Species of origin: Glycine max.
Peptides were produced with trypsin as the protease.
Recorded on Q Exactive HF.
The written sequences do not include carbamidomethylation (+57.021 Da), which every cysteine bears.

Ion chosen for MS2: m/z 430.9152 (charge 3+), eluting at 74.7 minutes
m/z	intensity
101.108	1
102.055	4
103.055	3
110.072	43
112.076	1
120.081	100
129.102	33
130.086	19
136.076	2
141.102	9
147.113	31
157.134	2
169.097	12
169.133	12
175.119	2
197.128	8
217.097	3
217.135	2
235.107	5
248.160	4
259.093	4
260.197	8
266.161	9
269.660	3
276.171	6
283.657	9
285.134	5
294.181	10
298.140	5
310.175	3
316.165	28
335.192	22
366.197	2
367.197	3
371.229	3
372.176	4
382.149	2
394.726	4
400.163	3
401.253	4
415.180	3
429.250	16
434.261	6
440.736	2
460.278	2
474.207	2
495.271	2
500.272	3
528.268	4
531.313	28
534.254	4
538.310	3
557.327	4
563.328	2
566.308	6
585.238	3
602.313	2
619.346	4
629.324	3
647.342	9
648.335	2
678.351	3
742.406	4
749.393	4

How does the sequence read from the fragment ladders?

The precursor sits at m/z 430.9152 with charge 3+, so the neutral mass is 1289.724 Da.

y ladder (C-terminus first), start = water + proton (19.018):
y1 147.113: +128.095 = K
y2 248.160: +101.047 = T
y3 335.192: +87.032 = S
y4 434.261: +99.069 = V
y5 531.313: +97.052 = P
How far from the last y ion to MH+? 759.42 = a gap, not read here

b series, reading in from the N-terminus, initial value a proton (1.007):
b2 276.171: +275.164 = a gap (could be F + K, in either order)
b4 534.254: +258.083 = maybe E + E
b5 647.342: +113.088 = L/I

From b 647.342, y 531.313 and the neutral mass: 113.08 = L/I

That gives {275.164}{258.083}LLPVSTK; these steps do not settle the rest. Mass does not tell L from I, so L stands for either.

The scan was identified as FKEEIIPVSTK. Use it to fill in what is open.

The gap of 275.164 is FK, calculated 275.163.
The gap of 258.083 is EE, calculated 258.085.
Its calculated mass is 1289.723 Da, and the precursor gives 1289.724.

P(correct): 99%
Assigned peaks: imm. K (101.11), imm. E (102.06), imm. F (120.08), y1-H2O (129.10), y1-NH3 (130.09), y1 (147.11), internal PV-CO (169.13), internal PV (197.13), y2 (248.16), internal EE (259.09), y5²⁺ (266.16), b2 (276.17), y3 (335.19), internal EEI (372.18), y4 (434.26), internal KEEI (500.27), y5 (531.31), b4 (534.25), y10-H2O²⁺ (563.33), a5 (619.35), b5-H2O (629.32), b5 (647.34), b6-H2O (742.41)